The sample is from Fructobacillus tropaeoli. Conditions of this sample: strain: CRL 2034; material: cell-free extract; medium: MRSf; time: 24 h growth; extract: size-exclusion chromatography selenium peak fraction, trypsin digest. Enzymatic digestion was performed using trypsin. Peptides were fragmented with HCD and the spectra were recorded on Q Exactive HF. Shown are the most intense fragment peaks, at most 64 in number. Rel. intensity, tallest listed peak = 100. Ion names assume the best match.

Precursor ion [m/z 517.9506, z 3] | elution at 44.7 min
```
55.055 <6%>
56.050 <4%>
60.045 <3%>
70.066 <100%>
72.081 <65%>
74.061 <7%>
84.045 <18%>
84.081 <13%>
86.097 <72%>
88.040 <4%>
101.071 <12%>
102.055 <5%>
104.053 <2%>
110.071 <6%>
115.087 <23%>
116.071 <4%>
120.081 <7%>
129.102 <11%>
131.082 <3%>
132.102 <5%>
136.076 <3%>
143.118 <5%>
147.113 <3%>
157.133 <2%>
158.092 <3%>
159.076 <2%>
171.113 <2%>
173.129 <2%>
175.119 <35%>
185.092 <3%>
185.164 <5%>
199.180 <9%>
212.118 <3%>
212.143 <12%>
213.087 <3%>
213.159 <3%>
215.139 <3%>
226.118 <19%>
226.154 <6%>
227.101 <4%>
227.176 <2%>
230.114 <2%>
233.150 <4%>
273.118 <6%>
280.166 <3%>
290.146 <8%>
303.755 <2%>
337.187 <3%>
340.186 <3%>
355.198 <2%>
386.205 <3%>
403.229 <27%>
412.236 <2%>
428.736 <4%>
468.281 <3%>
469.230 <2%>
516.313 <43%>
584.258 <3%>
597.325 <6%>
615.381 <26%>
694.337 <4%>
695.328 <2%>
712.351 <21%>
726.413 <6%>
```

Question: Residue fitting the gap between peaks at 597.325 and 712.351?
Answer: The step is 115.026; aspartate (D) has residue mass 115.027 and matches it.

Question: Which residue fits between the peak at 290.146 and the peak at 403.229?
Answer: The step is 113.083; leucine or isoleucine (L/I) has residue mass 113.084 and matches it.

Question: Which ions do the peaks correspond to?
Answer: P immonium (70.066); V immonium (72.081); E-H2O immonium (84.045); K-NH3 immonium (84.081); L/I immonium (86.097); D immonium (88.040); Q immonium (101.071); E immonium (102.055); y1-NH3+ (158.092); y1+ (175.119); internal DP-CO (185.092); internal VL-CO (185.164); internal LI-CO (199.180); internal DP (213.087); internal VL (213.159); internal PQ (226.118); b2+ (226.154); internal PE (227.101); internal LI (227.176); y2-NH3+ (273.118); y2+ (290.146); b3-H2O+ (337.187); internal PEL (340.186); b3+ (355.198); y3-NH3+ (386.205); y3+ (403.229); y7-NH3++ (412.236); b4+ (468.281); b8++ (469.230); y4+ (516.313); internal PELED (584.258); b5+ (597.325); y5+ (615.381); b6-H2O+ (694.337); b6-NH3+ (695.328); b6+ (712.351); y6-NH3+ (726.413)

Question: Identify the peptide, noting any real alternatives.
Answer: KPELEDPQVLIDR
Estimated confidence: confident
Also possible: none in contention

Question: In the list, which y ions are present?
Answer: y1, y2, y3, y4 and y5.